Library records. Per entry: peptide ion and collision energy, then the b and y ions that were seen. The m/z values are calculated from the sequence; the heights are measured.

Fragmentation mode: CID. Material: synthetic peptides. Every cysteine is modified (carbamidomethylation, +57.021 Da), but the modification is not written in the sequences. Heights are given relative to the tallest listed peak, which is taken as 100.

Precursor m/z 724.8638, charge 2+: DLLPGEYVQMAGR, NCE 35
m=229.12 h=3 "b2"
m=232.14 h=1 "y2"
m=303.18 h=1 "y3"
m=331.18 h=1 "y6²⁺"
m=342.20 h=6 "b3"
m=434.22 h=2 "y4"
m=439.26 h=1 "b4"
m=477.23 h=1 "y8²⁺"
m=496.28 h=1 "b5"
m=554.27 h=100 "y10²⁺"
m=562.28 h=2 "y5"
m=610.81 h=16 "y11²⁺"
m=625.32 h=2 "b6"
m=661.35 h=3 "y6"
m=667.35 h=1 "y12²⁺"
m=788.38 h=2 "b7"
m=824.41 h=3 "y7"
m=887.45 h=2 "b8"
m=953.45 h=1 "y8"
m=1010.47 h=1 "y9"
m=1015.51 h=2 "b9"
m=1107.53 h=40 "y10"
m=1146.55 h=1 "b10"
m=1217.59 h=3 "b11"
m=1220.61 h=1 "y11"
m=1274.61 h=1 "b12"

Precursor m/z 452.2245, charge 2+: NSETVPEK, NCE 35
m=147.11 h=4 "y1"
m=202.08 h=6 "b2"
m=276.16 h=4 "y2"
m=331.12 h=8 "b3"
m=351.69 h=8 "y6²⁺"
m=373.21 h=100 "y3"
m=395.20 h=21 "y7²⁺"
m=432.17 h=11 "b4"
m=472.28 h=21 "y4"
m=531.24 h=20 "b5"
m=573.32 h=85 "y5"
m=628.29 h=11 "b6"
m=702.37 h=41 "y6"
m=757.34 h=3 "b7"
m=789.40 h=3 "y7"

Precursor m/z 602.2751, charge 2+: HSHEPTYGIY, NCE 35
m=182.08 h=1 "y1"
m=225.10 h=1 "b2"
m=295.17 h=2 "y2"
m=345.15 h=1 "b6²⁺"
m=352.19 h=1 "y3"
m=362.16 h=1 "b3"
m=426.69 h=2 "b7²⁺"
m=455.20 h=55 "b8²⁺"
m=491.20 h=9 "b4"
m=511.74 h=100 "b9²⁺"
m=515.25 h=2 "y4"
m=588.25 h=1 "b5"
m=616.30 h=1 "y5"
m=689.30 h=3 "b6"
m=713.35 h=10 "y6"
m=842.39 h=1 "y7"
m=852.36 h=9 "b7"
m=909.38 h=23 "b8"
m=979.45 h=1 "y8"
m=1022.47 h=8 "b9"
m=1066.48 h=1 "y9"